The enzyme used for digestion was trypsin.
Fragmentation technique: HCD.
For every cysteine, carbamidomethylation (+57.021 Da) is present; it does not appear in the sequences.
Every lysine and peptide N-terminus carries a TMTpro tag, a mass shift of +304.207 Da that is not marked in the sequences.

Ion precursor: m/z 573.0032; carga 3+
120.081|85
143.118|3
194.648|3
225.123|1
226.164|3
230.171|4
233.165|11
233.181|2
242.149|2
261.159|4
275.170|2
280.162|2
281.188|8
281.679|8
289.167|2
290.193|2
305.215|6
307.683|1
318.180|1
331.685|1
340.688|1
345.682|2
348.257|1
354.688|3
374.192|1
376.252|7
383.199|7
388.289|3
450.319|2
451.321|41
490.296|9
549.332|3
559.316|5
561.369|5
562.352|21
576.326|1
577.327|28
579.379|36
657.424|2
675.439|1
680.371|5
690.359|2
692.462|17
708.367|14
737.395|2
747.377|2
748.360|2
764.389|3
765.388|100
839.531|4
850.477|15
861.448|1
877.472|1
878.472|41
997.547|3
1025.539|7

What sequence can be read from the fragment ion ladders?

Given a precursor m/z of 573.0032 and a charge of 3+, the neutral mass equals 1715.988 Da.

y ions: C-terminus first, starting mass water plus a proton (19.018):
y1 451.321: +432.303 = K(+304.21)
y2 579.379: +128.058 = Q
y3 692.462: +113.083 = L/I
y4 839.531: +147.069 = F
MH+ - last y ion: 877.46 = a gap, not read here

b series, reading in from the N-terminus, initial value a proton (1.007):
b1 376.252: +375.245 = A with the terminal +304.21
b2 490.296: +114.044 = N
b3 577.327: +87.031 = S
b4 708.367: +131.040 = M
b5 765.388: +57.021 = G
b6 878.472: +113.084 = L/I
b7 1025.539: +147.067 = F
From the end of the b ladder to the whole peptide (MH+, less water): 673.45 = a gap, not read here

So the match is ANSMGLFLQK, and its mass works out to 1715.989 Da. Telling L from I takes more than these masses.

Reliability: 99%
Explained peaks: 451.321 -> y1 | 226.164 -> y1²⁺ | 579.379 -> y2 | 290.193 -> y2²⁺ | 692.462 -> y3 | 839.531 -> y4 | 376.252 -> b1 | 490.296 -> b2 | 577.327 -> b3 | 708.367 -> b4 | 765.388 -> b5 | 878.472 -> b6 | 1025.539 -> b7 | 561.369 -> y2-H2O | 562.352 -> y2-NH3 | 281.679 -> y2-NH3²⁺ | 675.439 -> y3-NH3 | 559.316 -> b3-H2O | 690.359 -> b4-H2O | 747.377 -> b5-H2O | 748.360 -> b5-NH3 | 861.448 -> b6-NH3 | 348.257 -> a1 | 549.332 -> a3 | 680.371 -> a4 | 737.395 -> a5 | 850.477 -> a6 | 997.547 -> a7 | 233.165 -> internal LF-CO | 242.149 -> internal LQ | 261.159 -> internal LF | 318.180 -> internal GLF | 120.081 -> F immonium | 305.215 -> whole tag